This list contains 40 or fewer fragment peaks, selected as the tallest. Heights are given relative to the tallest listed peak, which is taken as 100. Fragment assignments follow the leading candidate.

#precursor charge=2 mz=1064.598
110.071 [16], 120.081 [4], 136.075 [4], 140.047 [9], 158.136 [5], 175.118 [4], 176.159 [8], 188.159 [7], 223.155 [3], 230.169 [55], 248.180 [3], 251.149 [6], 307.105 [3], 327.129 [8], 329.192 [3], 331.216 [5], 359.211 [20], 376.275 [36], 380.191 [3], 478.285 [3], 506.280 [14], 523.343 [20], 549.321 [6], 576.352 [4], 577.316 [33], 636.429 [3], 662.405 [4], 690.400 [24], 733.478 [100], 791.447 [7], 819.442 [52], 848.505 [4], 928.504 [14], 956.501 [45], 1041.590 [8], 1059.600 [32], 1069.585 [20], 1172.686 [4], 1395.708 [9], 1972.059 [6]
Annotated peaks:
m/z 733.48: y4
m/z 230.17: tag ion
m/z 819.44: b5
m/z 956.50: b6
m/z 376.28: y1
m/z 577.32: b3
m/z 1059.60: y7
m/z 690.40: b4
m/z 359.21: b1
m/z 1069.59: b7
m/z 523.34: y2
m/z 110.07: imm(H)
m/z 928.50: a6
m/z 506.28: b2
m/z 1395.71: b10
m/z 1041.59: y7-H2O
m/z 327.13: int(PND)
m/z 791.45: a5
m/z 549.32: a3
m/z 251.15: int(HL)
m/z 331.22: a1
m/z 662.41: a4
m/z 848.51: y5
m/z 120.08: imm(F)
m/z 1172.69: y8
m/z 380.19: int(LEH)
m/z 478.29: a2
m/z 223.16: int(HL-CO)
m/z 636.43: y3
Call: [TMT6plex]-EFALEHLPNDPLFK[TMT6plex] (prob. 99%)
Monoisotopic mass: 2127.1770 Da
Backbone bonds with an ion: 12 of 13
From protein: Citrate synthase (NEMVEDRAFT_v1g82156, A7RI62)
Protein positions: 330-343
Neutral mass: 2127.181 Da
Order taken from the database: P8-N9

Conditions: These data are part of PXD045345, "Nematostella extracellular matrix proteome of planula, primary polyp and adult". The sample derives from Nematostella vectensis. The sample: material: decellularized mesoglea (extracellular matrix). Proteins were cut into peptides with trypsin. Spectrometer: Q Exactive.